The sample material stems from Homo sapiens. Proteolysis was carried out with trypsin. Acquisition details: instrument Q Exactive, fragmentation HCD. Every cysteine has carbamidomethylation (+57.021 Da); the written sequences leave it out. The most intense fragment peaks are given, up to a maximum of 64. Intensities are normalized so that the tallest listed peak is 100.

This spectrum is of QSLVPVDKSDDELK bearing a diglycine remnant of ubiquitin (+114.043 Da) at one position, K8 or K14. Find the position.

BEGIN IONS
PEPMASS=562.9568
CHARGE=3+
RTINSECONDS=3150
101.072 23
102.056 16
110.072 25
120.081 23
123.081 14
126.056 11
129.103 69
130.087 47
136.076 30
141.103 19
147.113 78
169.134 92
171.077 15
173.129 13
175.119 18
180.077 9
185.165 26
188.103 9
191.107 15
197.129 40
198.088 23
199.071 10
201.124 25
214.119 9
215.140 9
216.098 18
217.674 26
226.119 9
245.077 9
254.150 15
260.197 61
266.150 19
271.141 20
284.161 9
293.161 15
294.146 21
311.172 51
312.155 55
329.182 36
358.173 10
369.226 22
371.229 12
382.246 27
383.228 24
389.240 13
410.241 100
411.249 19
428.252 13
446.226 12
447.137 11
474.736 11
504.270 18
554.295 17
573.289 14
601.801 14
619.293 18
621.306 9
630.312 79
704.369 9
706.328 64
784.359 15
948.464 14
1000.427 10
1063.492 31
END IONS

Compatible with y1 at 147.113, y2 at 260.197 and y6 at 706.328: K8. Not compatible: K14. Result: site K8, QSLVPVDK(+114.04)SDDELK.

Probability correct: 99%
Identified fragments:
101.072	a1
102.056	immonium E
129.103	y1-H2O
130.087	y1-NH3
147.113	y1
169.134	int(VP-CO)
173.129	int(SL-CO)
188.103	a2
197.129	int(VP)
198.088	b2-H2O
199.071	b2-NH3
201.124	int(SL)
216.098	b2
245.077	int(DE)
260.197	y2
311.172	b3-H2O
312.155	b3-NH3
329.182	b3
358.173	int(DK(+114.04))
371.229	y3-H2O
389.240	y3
410.241	b4-H2O
428.252	b4
447.137	int(SDDE)
474.736	y7^2
504.270	y4
554.295	int(PVDK(+114.04))
619.293	y5
621.306	y10-H2O^2
630.312	y10^2
706.328	y6
948.464	y7
1063.492	y8